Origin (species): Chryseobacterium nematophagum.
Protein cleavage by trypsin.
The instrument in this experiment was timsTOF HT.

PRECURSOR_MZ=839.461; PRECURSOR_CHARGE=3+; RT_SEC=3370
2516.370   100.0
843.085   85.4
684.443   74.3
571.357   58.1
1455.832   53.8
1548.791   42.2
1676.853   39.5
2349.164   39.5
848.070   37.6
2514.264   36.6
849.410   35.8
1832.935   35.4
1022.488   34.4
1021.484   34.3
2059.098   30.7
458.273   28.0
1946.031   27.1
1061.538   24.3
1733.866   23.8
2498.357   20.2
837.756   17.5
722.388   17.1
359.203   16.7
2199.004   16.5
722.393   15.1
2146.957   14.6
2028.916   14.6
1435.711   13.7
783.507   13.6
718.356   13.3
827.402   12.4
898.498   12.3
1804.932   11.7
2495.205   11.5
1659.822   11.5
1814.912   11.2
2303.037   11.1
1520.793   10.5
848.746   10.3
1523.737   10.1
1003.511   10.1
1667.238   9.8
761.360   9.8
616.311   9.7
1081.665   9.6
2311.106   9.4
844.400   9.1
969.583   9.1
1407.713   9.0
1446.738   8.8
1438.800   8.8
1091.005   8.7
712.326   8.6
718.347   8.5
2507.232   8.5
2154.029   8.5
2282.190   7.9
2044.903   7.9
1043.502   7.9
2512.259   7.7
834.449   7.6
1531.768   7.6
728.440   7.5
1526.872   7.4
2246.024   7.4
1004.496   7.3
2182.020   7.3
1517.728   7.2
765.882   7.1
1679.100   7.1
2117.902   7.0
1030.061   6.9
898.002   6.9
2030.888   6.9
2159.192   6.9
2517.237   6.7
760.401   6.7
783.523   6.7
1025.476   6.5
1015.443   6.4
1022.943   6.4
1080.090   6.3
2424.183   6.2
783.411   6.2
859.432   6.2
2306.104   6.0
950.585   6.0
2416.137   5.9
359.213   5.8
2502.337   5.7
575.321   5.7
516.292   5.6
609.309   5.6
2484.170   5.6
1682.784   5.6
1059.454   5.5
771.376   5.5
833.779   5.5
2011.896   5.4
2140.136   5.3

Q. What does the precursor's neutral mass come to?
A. Multiplying (m/z − 1.00728) by 3 gives a neutral mass of 2515.361 Da.

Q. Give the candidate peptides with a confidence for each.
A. FKAFDLPNGAPYNLQGVIIVPSR
Certainty: 99%

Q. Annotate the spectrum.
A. 359.203 (y3) | 458.273 (y4) | 571.357 (y5) | 684.443 (y6) | 783.507 (y7) | 1081.665 (y10) | 1455.832 (y13) | 1526.872 (y14) | 898.002 (y17 2+) | 609.309 (b5) | 722.388 (b6) | 1061.538 (b10) | 1435.711 (b13) | 718.356 (b13 2+) | 1548.791 (b14) | 1676.853 (b15) | 1733.866 (b16) | 1832.935 (b17) | 1946.031 (b18) | 2059.098 (b19) | 1030.061 (b19 2+) | 950.585 (y9-H2O) | 1438.800 (y13-NH3) | 1531.768 (b14-NH3) | 765.882 (b14-H2O 2+) | 1659.822 (b15-NH3) | 1814.912 (b17-H2O) | 2140.136 (b20-H2O) | 1407.713 (a13) | 1520.793 (a14) | 1804.932 (a17) | 833.779 (p-NH3 3+) | 2516.370 (p) | 616.311 (int(PYNLQ)) | 898.498 (y17 2+ M+1)

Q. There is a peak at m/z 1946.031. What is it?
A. The ion b18 accounts for m/z 1946.031: the first 18 residues (FKAFDLPNGAPYNLQGVI), charge 1+.

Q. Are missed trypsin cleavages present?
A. 1; cleavage was missed after K2.